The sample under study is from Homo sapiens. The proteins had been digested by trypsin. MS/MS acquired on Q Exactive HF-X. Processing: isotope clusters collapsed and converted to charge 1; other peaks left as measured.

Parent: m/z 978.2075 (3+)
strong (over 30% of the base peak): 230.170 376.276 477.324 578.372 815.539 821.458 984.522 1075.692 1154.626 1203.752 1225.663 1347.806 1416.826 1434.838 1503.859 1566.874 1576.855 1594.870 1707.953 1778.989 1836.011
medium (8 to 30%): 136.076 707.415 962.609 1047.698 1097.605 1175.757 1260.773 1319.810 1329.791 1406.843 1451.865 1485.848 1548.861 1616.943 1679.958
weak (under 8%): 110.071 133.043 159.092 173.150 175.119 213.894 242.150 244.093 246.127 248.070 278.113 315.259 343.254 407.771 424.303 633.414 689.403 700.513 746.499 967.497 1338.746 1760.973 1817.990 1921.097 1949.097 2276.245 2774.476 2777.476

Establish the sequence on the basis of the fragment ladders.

The 3+ precursor at m/z 978.2075 corresponds to a neutral mass of 2931.601 Da.

y series, reading in from the C-terminus, initial value water plus a proton (19.018):
y1 376.276: +357.258 = K(+229.16)
y2 477.324: +101.048 = T
y3 578.372: +101.048 = T
y4 707.415: +129.043 = E
y5 821.458: +114.043 = N
y6 984.522: +163.064 = Y
y7 1097.605: +113.083 = L/I
y8 1154.626: +57.021 = G
y9 1225.663: +71.037 = A
y10 1338.746: +113.083 = L/I
Remainder from the last y ion to MH+: 1593.86 = a gap that this step does not resolve

b ladder as read from the N-terminus, with a proton (1.007) as the base:
b1 343.254: +342.247 = L/I with the terminal +229.16
b2 700.513: +357.259 = K(+229.16)
b3 815.539: +115.026 = D
b4 962.609: +147.070 = F
b5 1075.692: +113.083 = L/I
b6 1203.752: +128.060 = Q
b7 1260.773: +57.021 = G
b8 1347.806: +87.033 = S
b9 1434.838: +87.032 = S
b10 1594.870: +160.032 = C(+57.02)
b11 1707.953: +113.083 = L/I
b12 1778.989: +71.036 = A
b13 1836.011: +57.022 = G
b14 1949.097: +113.086 = L/I

With a calculated mass of 2931.598 Da, (+229.16)-IK(+229.16)DFLQGSSC(+57.02)IAGIYNETTK(+229.16) is the matched peptide. The ladders do not distinguish L from I.

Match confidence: confident
Peak identities: C(cam) immonium 133.043, Y immonium 136.076, tag ion 230.170, LQ internal 242.150, NE internal 244.093, SC(+57.02) internal 248.070, YN internal 278.113, a(1) 315.259, b(1) 343.254, y(1) 376.276, y(2) 477.324, y(3) 578.372, y(4)-H2O 689.403, b(2) 700.513, y(4) 707.415, b(3) 815.539, y(5) 821.458, b(4) 962.609, y(6)-NH3 967.497, y(6) 984.522, a(5) 1047.698, b(5) 1075.692, y(7) 1097.605, y(8) 1154.626, a(6) 1175.757, b(6) 1203.752, y(9) 1225.663, b(7) 1260.773, a(8) 1319.810, b(8)-H2O 1329.791, y(10) 1338.746, b(8) 1347.806, a(9) 1406.843, b(9)-H2O 1416.826, b(9) 1434.838, a(10) 1566.874, b(10)-H2O 1576.855, b(10) 1594.870, a(11) 1679.958, b(11) 1707.953, b(12)-H2O 1760.973, b(12) 1778.989, b(13)-H2O 1817.990, b(13) 1836.011, a(14) 1921.097, b(14) 1949.097